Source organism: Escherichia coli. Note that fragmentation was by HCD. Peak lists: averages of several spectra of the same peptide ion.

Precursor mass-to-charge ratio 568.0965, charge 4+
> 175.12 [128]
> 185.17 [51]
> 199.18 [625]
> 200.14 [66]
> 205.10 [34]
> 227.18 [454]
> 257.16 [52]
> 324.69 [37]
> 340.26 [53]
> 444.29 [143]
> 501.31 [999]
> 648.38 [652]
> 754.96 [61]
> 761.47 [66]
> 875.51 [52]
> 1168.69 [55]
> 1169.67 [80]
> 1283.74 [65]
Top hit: IILSDDKVKAVLVNIFGGIVR
Confidence in the match: 90%
PTMs: none | Chemical formula: C105H181N27O28 | Intensity explained: 93% | From protein: Succinate--CoA ligase [ADP-forming] subunit beta (sucC, P0A836)
Identified fragments: [(175.12, "y1"), (444.29, "y4"), (501.31, "y5"), (648.38, "y6"), (324.69, "y6^2"), (761.47, "y7"), (875.51, "y8"), (227.18, "b2"), (340.26, "b3"), (754.96, "b14^2"), (257.16, "y2-17"), (199.18, "a2"), (200.14, "KA internal"), (205.10, "FG internal")]